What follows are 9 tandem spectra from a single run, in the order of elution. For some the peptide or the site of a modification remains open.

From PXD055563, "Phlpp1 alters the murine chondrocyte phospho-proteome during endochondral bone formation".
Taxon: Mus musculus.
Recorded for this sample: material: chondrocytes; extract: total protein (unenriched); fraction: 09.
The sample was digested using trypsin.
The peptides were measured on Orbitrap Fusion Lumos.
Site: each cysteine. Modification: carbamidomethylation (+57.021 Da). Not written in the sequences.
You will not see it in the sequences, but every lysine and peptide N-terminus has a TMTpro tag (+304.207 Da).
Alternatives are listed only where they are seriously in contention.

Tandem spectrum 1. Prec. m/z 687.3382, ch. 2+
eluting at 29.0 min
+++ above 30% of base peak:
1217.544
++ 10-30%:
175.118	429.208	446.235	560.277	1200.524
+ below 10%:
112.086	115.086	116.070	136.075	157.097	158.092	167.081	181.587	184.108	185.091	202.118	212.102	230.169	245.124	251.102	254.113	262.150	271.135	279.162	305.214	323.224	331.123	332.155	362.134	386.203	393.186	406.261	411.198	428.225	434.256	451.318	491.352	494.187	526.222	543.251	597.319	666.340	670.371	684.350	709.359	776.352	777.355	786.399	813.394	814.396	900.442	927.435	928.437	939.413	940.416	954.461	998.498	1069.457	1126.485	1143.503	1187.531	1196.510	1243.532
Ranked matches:
1. EYSENPSSR picked at isotope +1 - 0.99
Ions assigned: [(112.086, "Imm-R-NH3"), (136.075, "Imm-Y"), (158.092, "y1-NH3"), (175.118, "y1"), (245.124, "y2-NH3"), (262.150, "y2"), (305.214, "tag ion"), (331.123, "SEN internal"), (332.155, "y3-NH3"), (406.261, "a1"), (428.225, "y4-H2O"), (429.208, "y4-NH3"), (434.256, "b1"), (446.235, "y4"), (494.187, "YSEN internal"), (543.251, "y5-NH3"), (560.277, "y5"), (597.319, "b2"), (666.340, "b3-H2O"), (684.350, "b3"), (776.352, "y7"), (777.355, "y7 M+1"), (813.394, "b4"), (814.396, "b4 M+1"), (927.435, "b5"), (928.437, "b5 M+1"), (939.413, "y8"), (940.416, "y8 M+1")]

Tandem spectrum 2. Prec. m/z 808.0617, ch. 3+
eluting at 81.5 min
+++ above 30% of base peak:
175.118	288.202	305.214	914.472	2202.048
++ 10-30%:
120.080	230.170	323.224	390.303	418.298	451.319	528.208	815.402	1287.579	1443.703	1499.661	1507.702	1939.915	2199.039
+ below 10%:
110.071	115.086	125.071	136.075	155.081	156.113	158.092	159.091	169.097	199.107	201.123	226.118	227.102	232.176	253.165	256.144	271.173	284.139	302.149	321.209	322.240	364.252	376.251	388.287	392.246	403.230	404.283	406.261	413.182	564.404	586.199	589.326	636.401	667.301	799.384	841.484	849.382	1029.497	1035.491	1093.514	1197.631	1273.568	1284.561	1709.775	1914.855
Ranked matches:
1. SM(ox)NLRPEEDDVPWEDLR picked at isotope +1 - 0.99
Ions assigned: [(158.092, "y1-NH3"), (159.091, "Imm-W"), (175.118, "y1"), (271.173, "y2-NH3"), (288.202, "y2"), (305.214, "tag ion"), (364.252, "a1"), (392.246, "b1"), (403.230, "y3"), (413.182, "PWE internal"), (528.208, "PWED internal"), (586.199, "PEEDD internal"), (589.326, "b3-CH4SO"), (815.402, "y6"), (914.472, "y7"), (1029.497, "y8"), (1273.568, "y10"), (1443.703, "b10-CH4SO"), (1499.661, "y12"), (1507.702, "b10")]

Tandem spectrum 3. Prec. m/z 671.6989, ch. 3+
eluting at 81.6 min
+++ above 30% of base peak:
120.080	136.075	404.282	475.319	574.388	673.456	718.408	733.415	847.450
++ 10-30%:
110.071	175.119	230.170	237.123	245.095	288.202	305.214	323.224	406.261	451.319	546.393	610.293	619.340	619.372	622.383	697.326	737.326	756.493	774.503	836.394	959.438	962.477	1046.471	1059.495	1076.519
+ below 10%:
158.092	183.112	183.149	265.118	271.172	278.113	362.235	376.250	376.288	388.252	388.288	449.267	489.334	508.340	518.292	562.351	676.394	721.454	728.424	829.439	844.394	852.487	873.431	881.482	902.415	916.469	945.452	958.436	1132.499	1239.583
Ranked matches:
1. VAVVTYNN(deam)EVTTEIR - 0.99
Ions assigned: [(136.075, "Imm-Y"), (158.092, "y1-NH3"), (175.119, "y1"), (237.123, "TY-CO internal"), (265.118, "TY internal"), (271.172, "y2-NH3"), (278.113, "YN internal"), (288.202, "y2"), (305.214, "tag ion"), (376.288, "a1"), (404.282, "b1"), (475.319, "b2"), (518.292, "y4"), (546.393, "a3"), (574.388, "b3"), (619.340, "y5"), (673.456, "b4"), (718.408, "y6"), (756.493, "b5-H2O"), (774.503, "b5"), (829.439, "y7-H2O"), (847.450, "y7"), (945.452, "y8-NH3"), (962.477, "y8"), (1059.495, "y9-NH3"), (1076.519, "y9"), (1239.583, "y10")]

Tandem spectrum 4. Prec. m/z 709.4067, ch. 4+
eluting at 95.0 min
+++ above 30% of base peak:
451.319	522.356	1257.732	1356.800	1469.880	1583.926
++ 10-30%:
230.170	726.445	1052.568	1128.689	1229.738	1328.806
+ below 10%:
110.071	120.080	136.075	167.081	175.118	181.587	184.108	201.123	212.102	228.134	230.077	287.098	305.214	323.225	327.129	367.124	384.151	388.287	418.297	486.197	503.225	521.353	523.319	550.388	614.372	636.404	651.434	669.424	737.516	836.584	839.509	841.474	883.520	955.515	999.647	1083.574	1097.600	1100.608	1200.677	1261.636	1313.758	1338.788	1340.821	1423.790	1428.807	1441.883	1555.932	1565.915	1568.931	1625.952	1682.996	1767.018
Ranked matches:
1. AALRPTDVVLEVGPGTGNMTVK picked at isotope +1 - 0.80
2. AALRPTDVVLEVGPGTGN(deam)MTVK - 0.10
Ions assigned, taking the likeliest candidate: [(305.214, "tag ion"), (451.319, "y1"), (550.388, "y2"), (614.372, "b9^2"), (651.434, "y3"), (1083.574, "b19-NH3^2"), (1340.821, "b10"), (1568.931, "b12"), (1625.952, "b13")]

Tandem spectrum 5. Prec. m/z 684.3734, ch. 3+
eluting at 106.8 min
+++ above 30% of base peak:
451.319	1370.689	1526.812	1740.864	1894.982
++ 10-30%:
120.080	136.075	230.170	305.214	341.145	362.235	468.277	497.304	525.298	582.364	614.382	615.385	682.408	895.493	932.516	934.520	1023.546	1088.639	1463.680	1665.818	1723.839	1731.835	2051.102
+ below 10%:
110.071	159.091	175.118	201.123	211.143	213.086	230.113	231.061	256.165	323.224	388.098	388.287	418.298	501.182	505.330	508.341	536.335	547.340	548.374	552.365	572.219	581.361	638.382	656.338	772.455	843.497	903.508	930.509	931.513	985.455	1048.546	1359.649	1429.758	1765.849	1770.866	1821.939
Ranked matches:
1. GYPPEDIFNLAGK plus a sodium ion in place of a proton (+21.982 Da), site not determined - 0.90
Ions assigned: [(120.080, "Imm-F"), (136.075, "Imm-Y"), (305.214, "tag ion"), (362.235, "b1"), (451.319, "y1"), (497.304, "a2"), (508.341, "y2"), (525.298, "b2"), (985.455, "b6"), (1359.649, "b9"), (1429.758, "y10"), (1526.812, "y11"), (2051.102, "p")]

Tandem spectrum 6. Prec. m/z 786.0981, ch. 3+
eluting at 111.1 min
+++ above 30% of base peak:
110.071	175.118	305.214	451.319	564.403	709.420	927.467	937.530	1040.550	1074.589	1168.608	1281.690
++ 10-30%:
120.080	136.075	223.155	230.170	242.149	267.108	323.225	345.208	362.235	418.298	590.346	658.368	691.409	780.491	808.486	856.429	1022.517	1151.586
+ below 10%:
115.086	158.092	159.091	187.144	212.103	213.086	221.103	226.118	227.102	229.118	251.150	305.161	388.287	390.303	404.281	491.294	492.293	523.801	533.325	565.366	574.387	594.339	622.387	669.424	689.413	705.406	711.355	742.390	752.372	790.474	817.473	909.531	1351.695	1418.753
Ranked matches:
1. LFGSVEHLQLANSYGLFR picked at isotope +1 - 0.99
Ions assigned: [(110.071, "Imm-H"), (120.080, "Imm-F"), (136.075, "Imm-Y"), (158.092, "y1-NH3"), (175.118, "y1"), (223.155, "HL-CO internal"), (229.118, "VE internal"), (242.149, "LQ internal"), (251.150, "HL internal"), (267.108, "EH internal"), (305.161, "y2-NH3"), (305.214, "tag ion"), (390.303, "a1"), (418.298, "b1"), (492.293, "y4"), (565.366, "b2"), (594.339, "b8^2"), (622.387, "b3"), (658.368, "b9^2"), (691.409, "b4-H2O"), (709.420, "b4"), (742.390, "y6"), (780.491, "a5"), (790.474, "b5-H2O"), (808.486, "b5"), (856.429, "y7"), (909.531, "a6"), (927.467, "y8"), (937.530, "b6"), (1040.550, "y9"), (1074.589, "b7"), (1151.586, "y10-NH3"), (1168.608, "y10"), (1281.690, "y11"), (1418.753, "y12")]

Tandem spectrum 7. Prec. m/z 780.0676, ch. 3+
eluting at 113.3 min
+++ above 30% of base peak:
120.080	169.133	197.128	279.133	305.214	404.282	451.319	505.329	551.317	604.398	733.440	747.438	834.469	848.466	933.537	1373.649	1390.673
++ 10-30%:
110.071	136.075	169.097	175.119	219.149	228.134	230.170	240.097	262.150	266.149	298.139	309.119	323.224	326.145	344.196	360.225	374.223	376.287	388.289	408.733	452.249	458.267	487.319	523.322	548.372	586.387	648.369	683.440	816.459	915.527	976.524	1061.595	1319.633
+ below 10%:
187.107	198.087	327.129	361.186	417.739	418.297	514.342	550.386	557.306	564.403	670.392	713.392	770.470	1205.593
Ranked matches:
1. VTVEDQNDNAPVFVNLPY - 0.99
Ions assigned: [(120.080, "Imm-F"), (136.075, "Imm-Y"), (279.133, "y2"), (305.214, "tag ion"), (344.196, "PVF internal"), (361.186, "FVN internal"), (376.287, "a1"), (404.282, "b1"), (487.319, "b2-H2O"), (505.329, "b2"), (557.306, "PVFVN internal"), (586.387, "b3-H2O"), (604.398, "b3"), (670.392, "PVFVNL internal"), (733.440, "b4"), (848.466, "b5"), (976.524, "b6"), (1205.593, "b8"), (1319.633, "b9"), (1373.649, "b10-NH3"), (1390.673, "b10")]

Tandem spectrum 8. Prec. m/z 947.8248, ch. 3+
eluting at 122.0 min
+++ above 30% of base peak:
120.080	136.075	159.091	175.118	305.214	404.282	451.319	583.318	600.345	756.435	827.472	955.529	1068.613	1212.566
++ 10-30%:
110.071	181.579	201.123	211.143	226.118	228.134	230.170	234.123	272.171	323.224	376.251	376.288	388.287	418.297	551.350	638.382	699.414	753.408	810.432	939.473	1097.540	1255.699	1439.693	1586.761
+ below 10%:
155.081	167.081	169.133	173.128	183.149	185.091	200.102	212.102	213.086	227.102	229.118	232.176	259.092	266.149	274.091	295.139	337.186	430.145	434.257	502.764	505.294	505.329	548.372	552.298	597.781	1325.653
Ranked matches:
1. VFSN(deam)GEGTDINFWIQAGVPGASLR picked at isotope +1 - 0.90
Ions assigned: [(120.080, "Imm-F"), (155.081, "PG internal"), (159.091, "Imm-W"), (173.128, "SL-CO internal"), (175.118, "y1"), (200.102, "QA internal"), (201.123, "SL internal"), (226.118, "PGA internal"), (228.134, "IN internal"), (229.118, "DI internal"), (305.214, "tag ion"), (376.288, "a1"), (404.282, "b1"), (551.350, "b2"), (583.318, "y6-NH3"), (600.345, "y6"), (638.382, "b3"), (699.414, "y7"), (753.408, "b4"), (756.435, "y8"), (810.432, "b5"), (827.472, "y9"), (939.473, "b6"), (955.529, "y10"), (1068.613, "y11"), (1097.540, "b8"), (1212.566, "b9"), (1325.653, "b10"), (1439.693, "b11"), (1586.761, "b12")]

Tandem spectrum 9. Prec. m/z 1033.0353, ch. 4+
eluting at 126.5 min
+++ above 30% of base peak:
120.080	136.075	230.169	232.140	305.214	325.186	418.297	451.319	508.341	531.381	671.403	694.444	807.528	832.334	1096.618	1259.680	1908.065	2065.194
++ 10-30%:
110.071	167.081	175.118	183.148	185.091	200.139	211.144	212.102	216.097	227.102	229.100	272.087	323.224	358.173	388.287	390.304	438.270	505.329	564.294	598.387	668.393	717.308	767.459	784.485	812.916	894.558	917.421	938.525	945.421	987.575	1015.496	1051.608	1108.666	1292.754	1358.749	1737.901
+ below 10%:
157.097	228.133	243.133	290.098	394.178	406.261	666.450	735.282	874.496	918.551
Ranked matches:
1. LIYISSDYVFDGTNPPYTEEDIPSPLNLYGK - 0.90
Ions assigned: [(120.080, "Imm-F"), (136.075, "Imm-Y"), (157.097, "PS-CO internal"), (167.081, "PS-H2O internal"), (183.148, "IP-CO internal"), (185.091, "PS internal"), (200.139, "LN-CO internal"), (211.144, "IP internal"), (212.102, "NP internal"), (216.097, "TN internal"), (228.133, "LN internal"), (272.087, "SSD-H2O internal"), (290.098, "SSD internal"), (305.214, "tag ion"), (325.186, "PLN internal"), (358.173, "PPY internal"), (390.304, "a1"), (418.297, "b1"), (438.270, "PLNL internal"), (451.319, "y1"), (508.341, "y2"), (531.381, "b2"), (666.450, "a3"), (671.403, "y3"), (694.444, "b3"), (717.308, "PPYTEE internal"), (735.282, "PYTEED internal"), (767.459, "y4-NH3"), (784.485, "y4"), (807.528, "b4"), (894.558, "b5"), (1096.618, "b7"), (1108.666, "y7"), (1259.680, "b8"), (1292.754, "y9"), (1358.749, "b9")]